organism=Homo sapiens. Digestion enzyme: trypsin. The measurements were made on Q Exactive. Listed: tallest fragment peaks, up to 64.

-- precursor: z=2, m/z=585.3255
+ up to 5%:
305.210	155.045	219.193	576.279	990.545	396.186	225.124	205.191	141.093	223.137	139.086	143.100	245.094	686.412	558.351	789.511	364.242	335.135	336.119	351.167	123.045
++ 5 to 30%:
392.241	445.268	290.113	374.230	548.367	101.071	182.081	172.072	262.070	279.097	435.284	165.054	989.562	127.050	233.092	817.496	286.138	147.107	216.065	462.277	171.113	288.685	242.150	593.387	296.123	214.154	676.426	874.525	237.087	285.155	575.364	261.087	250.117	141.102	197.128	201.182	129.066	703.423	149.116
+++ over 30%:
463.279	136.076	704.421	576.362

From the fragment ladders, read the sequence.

Given a precursor m/z of 585.3255 and a charge of 2+, the neutral mass equals 1168.636 Da.

b series, N-terminal residue first, counted from a proton (1.007):
b1 392.241: +391.234 = S with the terminal +304.21
b2 463.279: +71.038 = A
b3 576.362: +113.083 = L/I
b4 704.421: +128.059 = Q
b5 817.496: +113.075 = L/I
b6 874.525: +57.029 = G
From the final b ion to the full peptide (MH+, water subtracted): 277.11 = a gap that may be N + Y (this step gives no order)

What the steps support is (+304.21)-SALQLG[277.11]; they leave the rest open. Any L could be I.

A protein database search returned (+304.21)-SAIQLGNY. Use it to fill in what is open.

The gap of 277.11 is NY, calculated 277.106.
The whole peptide comes to 1168.639 Da, against 1168.636 measured.

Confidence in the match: 99%
Labelled peaks:
ion	m/z
y1	182.081
y2	296.123
b1	392.241
b2	463.279
b3	576.362
b4	704.421
b5	817.496
b6	874.525
y2-NH3	279.097
y3-H2O	335.135
y3-NH3	336.119
b2-H2O	445.268
b3-H2O	558.351
b4-H2O	686.412
a1	364.242
a2	435.284
a3	548.367
a4	676.426
a5	789.511
int LG	171.113
int GN	172.072
int IQ-CO	214.154
int IQ	242.150
int LGN	285.155
imm(Q)	101.071
imm(Y)	136.076
intact tag	305.210